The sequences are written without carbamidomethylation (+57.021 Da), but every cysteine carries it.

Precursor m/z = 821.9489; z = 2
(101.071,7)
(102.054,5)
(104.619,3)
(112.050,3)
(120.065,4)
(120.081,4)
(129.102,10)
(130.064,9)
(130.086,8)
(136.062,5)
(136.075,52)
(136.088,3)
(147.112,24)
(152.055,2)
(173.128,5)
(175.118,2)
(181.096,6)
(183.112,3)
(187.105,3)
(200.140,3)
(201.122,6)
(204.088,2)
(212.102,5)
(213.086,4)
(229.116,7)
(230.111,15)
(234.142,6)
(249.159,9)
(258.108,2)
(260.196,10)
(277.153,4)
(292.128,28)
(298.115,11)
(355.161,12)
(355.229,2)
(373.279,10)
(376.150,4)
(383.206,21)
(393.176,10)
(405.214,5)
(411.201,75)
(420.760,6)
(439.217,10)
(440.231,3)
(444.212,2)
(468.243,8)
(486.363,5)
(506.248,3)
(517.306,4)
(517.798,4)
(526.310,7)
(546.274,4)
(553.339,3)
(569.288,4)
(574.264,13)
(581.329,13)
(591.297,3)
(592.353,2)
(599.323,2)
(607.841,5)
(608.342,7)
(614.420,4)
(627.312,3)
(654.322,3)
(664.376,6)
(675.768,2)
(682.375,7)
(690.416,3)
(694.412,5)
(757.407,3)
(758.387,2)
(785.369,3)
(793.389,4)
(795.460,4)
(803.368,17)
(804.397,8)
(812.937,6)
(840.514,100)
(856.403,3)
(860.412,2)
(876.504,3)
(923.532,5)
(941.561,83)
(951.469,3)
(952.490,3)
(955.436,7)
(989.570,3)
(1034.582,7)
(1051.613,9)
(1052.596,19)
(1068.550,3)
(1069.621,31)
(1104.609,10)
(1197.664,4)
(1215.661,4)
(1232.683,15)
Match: (-17.03)-QWLYQTPEQILIK (prob. 99%)
Mods: cyclisation to pyroglutamate on the N-terminus
Chemical formula: C79H119N17O21
Monoisotopic mass: 1641.8766 Da
Backbone bonds with an ion: 10 of 12
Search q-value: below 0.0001
Protein: Phosphoribosylformylglycinamidine synthase (purL, A0A139LU84)
Protein positions: 323-335
Organism: Bacteroides intestinalis
Order taken from the database: Q1-W2, P7-E8
Peak assignments: {"immonium Q": 101.071, "immonium E": 102.054, "y1-H2O": 129.102, "y1-NH3": 130.086, "immonium Y": 136.075, "y1": 147.112, "internal-QT-H2O": 212.102, "internal-QT": 230.111, "internal-LY-CO": 249.159, "internal-EQ": 258.108, "y2": 260.196, "internal-LY": 277.153, "internal-YQ": 292.128, "b2": 298.115, "internal-PEQ": 355.161, "internal-QIL": 355.229, "y3": 373.279, "a3": 383.206, "internal-YQT": 393.176, "internal-LYQ": 405.214, "b3": 411.201, "y7++": 420.760, "internal-PEQI": 468.243, "y4": 486.363, "y9-H2O++": 526.310, "b4": 574.264, "internal-PEQIL": 581.329, "y10-H2O++": 607.841, "y10-H2O++ iso1": 608.342, "y5": 614.420, "y11-H2O++": 664.376, "internal-PEQILI": 694.412, "b6": 803.368, "prec-H2O++": 812.937, "y7": 840.514, "y8": 941.561, "y9-H2O": 1051.613, "y9-NH3": 1052.596, "y9": 1069.621, "y10-NH3": 1215.661, "y10": 1232.683}

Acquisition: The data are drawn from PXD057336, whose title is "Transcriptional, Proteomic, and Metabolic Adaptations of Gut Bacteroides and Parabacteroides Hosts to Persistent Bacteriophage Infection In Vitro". Digestion: trypsin. Spectra were acquired by HCD fragmentation; the instrument was Orbitrap Exploris 480.